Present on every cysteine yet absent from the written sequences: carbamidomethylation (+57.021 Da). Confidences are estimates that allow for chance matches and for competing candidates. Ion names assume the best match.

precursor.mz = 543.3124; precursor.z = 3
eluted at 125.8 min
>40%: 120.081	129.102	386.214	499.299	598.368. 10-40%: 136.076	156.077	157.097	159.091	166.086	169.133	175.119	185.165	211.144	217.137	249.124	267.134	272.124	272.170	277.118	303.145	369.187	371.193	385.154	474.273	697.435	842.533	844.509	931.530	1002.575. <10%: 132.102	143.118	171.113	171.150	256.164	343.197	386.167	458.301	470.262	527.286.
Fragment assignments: immonium F 120.081 | a(2) 129.102 | VA-CO internal 143.118 | b(2) 157.097 | VA internal 171.113 | y(1) 175.119 | LP internal 211.144 | b(3) 256.164 | VGD internal 272.124 | y(3)-NH3 369.187 | VVGD internal 371.193 | y(3) 386.214 | y(4) 499.299 | b(6) 527.286 | y(5) 598.368 | y(6) 697.435 | y(7) 844.509 | y(8) 931.530 | y(9) 1002.575
Assignment: GVVGDVVASFVVLPNR
Confidence: 0.99
Elemental formula: C74H122N20O21
Calculated monoisotopic mass: 1626.9093 Da
Error: +3.7 ppm
Bond coverage: 11 of 15
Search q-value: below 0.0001

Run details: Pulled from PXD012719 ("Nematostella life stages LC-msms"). Sample: Nematostella vectensis. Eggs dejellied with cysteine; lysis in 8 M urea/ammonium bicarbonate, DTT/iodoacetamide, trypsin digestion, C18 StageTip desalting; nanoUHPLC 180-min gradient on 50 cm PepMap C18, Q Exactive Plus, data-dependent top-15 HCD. Digestion of the proteins employed trypsin. The experiment used HCD for fragmentation.